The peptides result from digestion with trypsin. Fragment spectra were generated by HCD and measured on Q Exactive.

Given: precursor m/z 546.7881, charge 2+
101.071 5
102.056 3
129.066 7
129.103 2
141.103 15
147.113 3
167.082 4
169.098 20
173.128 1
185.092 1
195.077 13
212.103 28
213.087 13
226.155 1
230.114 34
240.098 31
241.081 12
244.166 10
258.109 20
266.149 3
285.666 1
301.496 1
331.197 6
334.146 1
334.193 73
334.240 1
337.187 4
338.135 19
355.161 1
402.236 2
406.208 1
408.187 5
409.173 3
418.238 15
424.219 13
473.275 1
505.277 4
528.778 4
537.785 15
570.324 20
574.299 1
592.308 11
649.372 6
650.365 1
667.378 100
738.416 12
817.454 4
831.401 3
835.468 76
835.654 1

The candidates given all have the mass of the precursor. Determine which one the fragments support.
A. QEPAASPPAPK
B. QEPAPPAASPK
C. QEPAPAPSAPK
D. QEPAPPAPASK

Chosen: B (QEPAPPAASPK).

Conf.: very strong, 99%
Peak annotations:
y1+ +K: 147.113
y2+ +P: 244.166
y3+ +S: 331.197
y4+ +A: 402.236
y5+ +A: 473.275
y6+ +P: 570.324
y6++: 285.666
y7+ +P: 667.378
y7++: 334.193
y8+ +A: 738.416
y9+ +P: 835.468
y9++: 418.238
b2+ +QE: 258.109
b3+ +P: 355.161
y1-H2O+: 129.103
y2-H2O+: 226.155
y7-H2O+: 649.372
y9-H2O+: 817.454
b2-H2O+: 240.098
b2-NH3+: 241.081
b3-NH3+: 338.135
b4-H2O+: 408.187
b4-NH3+: 409.173
b9-H2O+: 831.401
a1+: 101.071
a2+: 230.114
parent-H2O++: 537.785
int PA-CO: 141.103
int SP-H2O: 167.082
int PA: 169.098
int SP: 185.092
int PAP: 266.149
int APPA: 337.187
int PPAAS: 424.219
int PAPPAA: 505.277
imm(E): 102.056